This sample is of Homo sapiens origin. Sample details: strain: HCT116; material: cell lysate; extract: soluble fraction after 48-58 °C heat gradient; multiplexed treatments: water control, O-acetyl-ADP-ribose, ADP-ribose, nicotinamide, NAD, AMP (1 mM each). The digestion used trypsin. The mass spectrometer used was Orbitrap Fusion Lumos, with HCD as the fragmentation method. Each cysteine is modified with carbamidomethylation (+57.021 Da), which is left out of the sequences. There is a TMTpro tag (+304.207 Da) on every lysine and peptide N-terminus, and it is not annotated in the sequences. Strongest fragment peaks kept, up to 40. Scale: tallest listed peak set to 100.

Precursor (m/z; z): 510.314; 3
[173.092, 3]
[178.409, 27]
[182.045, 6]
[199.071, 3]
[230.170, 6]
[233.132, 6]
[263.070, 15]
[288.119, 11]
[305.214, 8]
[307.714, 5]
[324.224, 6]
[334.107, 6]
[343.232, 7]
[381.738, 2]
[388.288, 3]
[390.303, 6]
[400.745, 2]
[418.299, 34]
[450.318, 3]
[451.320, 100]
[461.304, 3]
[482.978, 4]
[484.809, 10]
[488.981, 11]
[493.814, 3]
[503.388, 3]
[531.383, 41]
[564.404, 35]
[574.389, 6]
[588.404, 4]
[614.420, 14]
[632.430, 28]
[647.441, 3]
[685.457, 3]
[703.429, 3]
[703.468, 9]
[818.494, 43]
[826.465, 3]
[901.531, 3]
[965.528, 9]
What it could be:
1) LITADM(+15.99)IK (confidence 0.99)
Formula: C56[13C]14H123N11[15N]4O19S; Theoretical neutral mass: 1527.9191 Da; Cleavages seen: 7 of 7; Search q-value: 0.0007; Measured neutral mass: 1527.920 Da; Termini: one end was not made by the enzyme; Residues whose order the peaks leave open: none
Explained peaks:
| m/z | ion |
|---|---|
| 173.092 | int. TA |
| 263.070 | int. DM(+15.99) |
| 288.119 | int. TAD |
| 305.214 | whole tag |
| 334.107 | int. ADM(+15.99) |
| 390.303 | a1+ |
| 418.299 | b1+ |
| 451.320 | y1+ |
| 488.981 | precursor-CH4SO+++ |
| 503.388 | a2+ |
| 531.383 | b2+ |
| 564.404 | y2+ |
| 614.420 | b3-H2O+ |
| 632.430 | b3+ |
| 647.441 | y3-CH4SO+ |
| 685.457 | b4-H2O+ |
| 703.468 | b4+ |
| 818.494 | b5+ |
| 826.465 | y4+ |
| 901.531 | b6-CH4SO+ |
| 965.528 | b6+ |